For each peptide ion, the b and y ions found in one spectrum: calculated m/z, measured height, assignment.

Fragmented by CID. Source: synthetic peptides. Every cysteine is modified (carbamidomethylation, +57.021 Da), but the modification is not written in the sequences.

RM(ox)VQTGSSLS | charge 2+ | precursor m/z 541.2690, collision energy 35
219.134 10 y2
304.144 2 b2
306.166 4 y3
345.174 4 b6++
388.690 4 b7++
393.198 3 y4
403.212 7 b3
432.206 13 b8++
450.219 6 y5
488.748 100 b9++
531.271 15 b4
551.267 10 y6
632.318 13 b5
679.326 6 y7
689.340 9 b6
776.372 22 b7
778.394 2 y8
863.404 46 b8
925.430 1 y9
976.488 2 b9

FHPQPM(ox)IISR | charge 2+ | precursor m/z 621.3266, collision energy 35
175.119 1 y1
262.151 1 y2
285.135 46 b2
366.707 1 y6++
375.235 1 y3
377.671 1 b6++
382.187 1 b3
434.213 1 b7++
479.263 16 y8++
510.246 3 b4
534.271 1 b9++
547.792 3 y9++
607.299 1 b5
635.354 1 y5
732.407 10 y6
754.334 1 b6
860.466 1 y7
867.418 1 b7
957.519 100 y8
980.502 1 b8
1067.534 1 b9
1094.578 1 y9

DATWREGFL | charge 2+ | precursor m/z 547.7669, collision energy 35
187.071 6 b2
279.170 10 y2
288.119 16 b3
311.171 1 y5++
336.192 4 y3
380.175 1 b6++
404.211 1 y6++
408.685 1 b7++
454.735 100 y7++
465.234 18 y4
474.198 15 b4
482.220 59 b8++
490.253 3 y8++
621.336 28 y5
630.299 24 b5
759.342 14 b6
807.415 41 y6
816.363 14 b7
908.462 23 y7
963.432 39 b8

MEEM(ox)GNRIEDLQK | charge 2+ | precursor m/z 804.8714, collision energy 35
261.090 3 b2
275.171 6 y2
373.208 1 y6++
388.255 71 y3
390.133 5 b3
451.259 1 y7++
489.213 2 b8++
503.282 28 y4
508.280 2 y8++
537.168 6 b4
594.190 1 b5
610.309 23 y10++
611.247 28 b10++
632.325 12 y5
667.789 14 b11++
674.830 62 y11++
708.233 2 b6
731.819 21 b12++
739.351 6 y12++
745.409 9 y6
864.334 7 b7
901.510 3 y7
977.418 14 b8
1015.553 1 y8
1072.575 7 y9
1106.460 32 b9
1219.610 3 y10
1221.487 100 b10
1334.572 36 b11
1348.653 1 y11
1462.630 21 b12
1477.695 1 y12

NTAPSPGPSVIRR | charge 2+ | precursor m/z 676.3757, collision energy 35
216.098 25 b2
287.135 13 b3
331.220 4 y2
364.232 5 y6++
384.188 6 b4
441.269 71 y8++
444.304 5 y3
471.220 3 b5
484.785 5 y9++
533.312 100 y10++
543.373 6 y4
568.830 85 y11++
589.320 6 b12++
619.354 28 y12++
625.294 2 b7
630.405 8 y5
722.347 1 b8
727.457 6 y6
784.479 5 y7
809.379 2 b9
881.532 18 y8
908.447 5 b10
968.564 5 y9
1021.531 1 b11
1065.616 30 y10
1136.653 4 y11
1177.632 45 b12
1237.701 1 y12

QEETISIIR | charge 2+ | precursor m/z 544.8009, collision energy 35
175.119 4 y1
244.663 1 y4++
258.108 4 b2
288.203 19 y2
301.205 1 y5++
387.151 2 b3
401.287 14 y3
416.250 1 y7++
480.772 1 y8++
488.199 1 b4
488.319 100 y4
601.283 25 b5
601.403 25 y5
688.315 1 b6
702.451 15 y6
801.399 1 b7
831.493 15 y7
914.483 1 b8
960.536 1 y8

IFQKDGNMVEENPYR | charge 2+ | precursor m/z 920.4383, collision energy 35
261.160 2 b2
338.182 2 y2
389.218 13 b3
402.206 1 b7++
435.235 28 y3
517.260 6 b9++
517.313 6 b4
519.240 2 y8++
549.278 46 y4
576.261 1 y9++
632.340 32 b5
646.303 3 b11++
662.285 1 y11++
678.321 38 y5
689.362 4 b6
703.324 1 b12++
726.333 45 y12++
790.362 47 y13++
803.405 14 b7
807.363 69 y6
833.383 1 b14++
863.896 41 y14++
906.432 38 y7
934.445 8 b8
1033.514 19 b9
1037.472 31 y8
1151.515 14 y9
1162.556 15 b10
1208.536 83 y10
1291.599 20 b11
1323.563 100 y11
1405.642 21 b12
1451.658 29 y12
1502.694 1 b13
1579.717 5 y13
1665.758 4 b14
1726.785 1 y14

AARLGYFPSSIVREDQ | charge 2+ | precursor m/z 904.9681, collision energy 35
262.103 1 y2
299.183 1 b3
391.146 1 y3
412.267 1 b4
438.740 1 b8++
467.235 1 y8++
469.288 1 b5
482.256 1 b9++
515.762 1 y9++
525.772 1 b10++
547.247 1 y4
582.314 1 b11++
589.296 1 y10++
632.352 1 b6
646.315 1 y5
670.828 1 y11++
699.338 1 y12++
709.899 3 b13++
759.400 1 y6
774.420 4 b14++
779.420 4 b7
831.934 100 b15++
833.931 3 y14++
846.432 1 y7
869.450 1 y15++
876.473 1 b8
933.464 1 y8
963.505 1 b9
1030.516 6 y9
1050.537 1 b10
1163.621 2 b11
1177.585 2 y10
1262.689 2 b12
1340.648 1 y11
1397.670 2 y12
1510.754 2 y13
1547.833 1 b14
1662.860 1 b15

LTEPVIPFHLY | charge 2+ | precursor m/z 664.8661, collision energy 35
215.139 3 b2
295.165 3 y2
338.676 1 y5++
344.182 7 b3
395.218 1 y6++
432.224 4 y3
441.234 1 b4
444.753 1 y7++
493.279 23 y8++
540.303 8 b5
557.800 15 y9++
574.329 18 b10++
579.293 2 y4
608.324 5 y10++
653.387 43 b6
676.345 100 y5
750.440 1 b7
789.429 13 y6
888.498 3 y7
897.508 1 b8
985.551 71 y8
1034.567 2 b9
1114.593 6 y9
1147.651 2 b10
1215.641 1 y10

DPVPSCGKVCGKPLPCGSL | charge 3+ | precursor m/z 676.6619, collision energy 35
213.087 1 b2
219.134 1 y2
276.155 1 y3
312.155 8 b3
409.208 1 b4
421.197 1 b8++
436.186 1 y4
436.239 1 y8++
464.750 1 y9++
470.731 1 b9++
496.240 1 b5
533.239 3 y5
544.765 1 y10++
550.747 1 b10++
579.258 1 b11++
643.305 1 b12++
646.323 1 y6
656.271 1 b6
658.347 2 y12++
686.857 1 y13++
691.831 1 b13++
713.292 1 b7
743.376 1 y7
748.373 3 b14++
766.873 1 y14++
810.389 2 y15++
841.387 1 b8
858.915 100 y16++
871.471 1 y8
876.915 2 b16++
905.426 1 b17++
908.449 4 y17++
928.492 1 y9
940.456 1 b9
948.942 3 b18++
956.976 1 y18++
1088.523 1 y10
1100.486 1 b10
1157.508 1 b11
1187.591 1 y11
1285.603 1 b12

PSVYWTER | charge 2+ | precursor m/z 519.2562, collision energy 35
175.119 4 y1
185.092 15 b2
284.160 15 b3
304.162 4 y2
377.680 1 y5++
405.209 19 y3
427.214 1 y6++
447.224 13 b4
591.289 55 y4
633.303 6 b5
734.351 2 b6
754.352 100 y5
853.420 54 y6
863.393 4 b7
940.452 31 y7

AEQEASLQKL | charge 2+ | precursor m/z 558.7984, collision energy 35
201.087 15 b2
260.197 64 y2
329.146 30 b3
330.208 4 y6++
388.255 23 y3
394.729 1 y7++
458.188 32 b4
458.759 79 y8++
493.251 62 b9++
501.340 28 y4
523.280 5 y9++
529.225 75 b5
588.372 54 y5
616.257 55 b6
659.409 38 y6
729.341 34 b7
788.451 35 y7
857.400 100 b8
916.510 34 y8
985.495 18 b9

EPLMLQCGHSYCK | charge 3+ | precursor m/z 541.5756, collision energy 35
154.075 1 y2++
227.103 1 b2
279.123 1 y4++
307.143 1 y2
340.187 1 b3
347.652 1 y5++
376.163 3 y6++
456.179 16 y7++
470.207 1 y3
471.227 1 b4
520.208 59 y8++
557.239 1 y4
576.750 100 y9++
584.311 1 b5
642.270 29 y10++
658.792 1 b11++
694.298 3 y5
698.812 11 y11++
712.370 1 b6
747.339 1 y12++
751.319 1 y6
872.400 1 b7
911.350 1 y7
1283.533 1 y10
1316.576 1 b11